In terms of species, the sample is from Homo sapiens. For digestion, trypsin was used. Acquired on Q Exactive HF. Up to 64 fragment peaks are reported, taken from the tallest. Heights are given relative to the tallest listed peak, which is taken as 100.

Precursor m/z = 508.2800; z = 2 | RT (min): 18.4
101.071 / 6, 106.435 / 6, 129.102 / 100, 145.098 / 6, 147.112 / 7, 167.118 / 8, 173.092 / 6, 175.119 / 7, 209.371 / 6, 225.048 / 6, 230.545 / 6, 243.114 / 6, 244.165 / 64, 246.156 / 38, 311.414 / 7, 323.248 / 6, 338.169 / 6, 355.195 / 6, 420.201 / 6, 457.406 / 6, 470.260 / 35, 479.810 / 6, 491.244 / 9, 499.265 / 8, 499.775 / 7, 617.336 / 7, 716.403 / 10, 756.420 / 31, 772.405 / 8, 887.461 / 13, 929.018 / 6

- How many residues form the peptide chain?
  Number of residues: 9.

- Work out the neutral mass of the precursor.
  The expression (m/z − 1.00728) × 2 evaluates to 1014.545 Da.

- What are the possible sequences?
  KMTGKPEPK (0.90)

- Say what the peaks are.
  y1-H2O 129.102 | y1 147.112 | b2-NH3 243.114 | y2 244.165 | y3-H2O 355.195 | y4 470.260 | precursor-NH3²⁺ 499.775 | y7 756.420 | b7 772.405 | y8 887.461

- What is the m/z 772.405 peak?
  m/z: 772.405 | Ion: b7 | Description: the first 7 residues (KMTGKPE), charge 1+

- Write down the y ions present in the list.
  y1, y2, y4, y7 and y8.